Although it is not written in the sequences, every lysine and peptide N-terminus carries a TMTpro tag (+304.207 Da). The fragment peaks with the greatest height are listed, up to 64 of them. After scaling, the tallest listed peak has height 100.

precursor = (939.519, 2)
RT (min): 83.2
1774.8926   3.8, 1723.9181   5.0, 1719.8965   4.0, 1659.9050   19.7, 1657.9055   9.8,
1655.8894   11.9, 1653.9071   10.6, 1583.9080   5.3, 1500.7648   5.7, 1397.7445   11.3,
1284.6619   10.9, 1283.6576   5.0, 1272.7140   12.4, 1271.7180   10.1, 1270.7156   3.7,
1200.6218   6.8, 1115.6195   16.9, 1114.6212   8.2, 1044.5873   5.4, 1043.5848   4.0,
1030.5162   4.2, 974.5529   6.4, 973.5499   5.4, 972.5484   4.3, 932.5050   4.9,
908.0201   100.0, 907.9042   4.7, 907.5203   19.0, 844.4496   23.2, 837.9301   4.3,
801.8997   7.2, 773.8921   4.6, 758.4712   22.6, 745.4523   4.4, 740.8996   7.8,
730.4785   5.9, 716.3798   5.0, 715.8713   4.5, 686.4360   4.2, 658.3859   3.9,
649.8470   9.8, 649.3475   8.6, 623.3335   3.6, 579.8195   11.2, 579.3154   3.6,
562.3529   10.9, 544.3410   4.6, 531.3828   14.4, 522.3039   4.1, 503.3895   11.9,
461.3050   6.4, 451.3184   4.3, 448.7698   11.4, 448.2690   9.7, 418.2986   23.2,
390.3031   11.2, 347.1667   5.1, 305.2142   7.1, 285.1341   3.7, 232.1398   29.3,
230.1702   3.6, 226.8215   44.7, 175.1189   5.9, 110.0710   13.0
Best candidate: LIM[+15.9949]GLADGEVLVDGR
ID confidence: firm
Next best: none
Formula: C75[13C]7H141N19[15N]2O26S
Calculated mass: 1877.0253 Da
Intensity explained: 25%
Bond coverage: 9 of 14
Measured neutral mass: 1877.023 Da
Order not shown by the fragments: G4-L5, A6-D7, G8-E9, V10-V12
Interpreted peaks: 175.1189 [y1], 232.1398 [y2], 305.2142 [intact tag], 347.1667 [y3], 390.3031 [a1], 418.2986 [b1], 503.3895 [a2], 531.3828 [b2], 658.3859 [y6], 844.4496 [y8], 907.5203 [precursor-CH4SO²⁺], 1030.5162 [y10], 1200.6218 [y12], 1283.6576 [y13-CH4SO]
Probably co-isolated: GVTPVHFDSANDGVAAASEAVNLLR (3+), giving 461.3050 [b2], 562.3529 [b3], 758.4712 [b5], 972.5484 [y9], 1043.5848 [y10], 1114.6212 [y11], 1270.7156 [y13]

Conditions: Enzymatic digestion was performed using trypsin. MS/MS acquired on Orbitrap Fusion Lumos.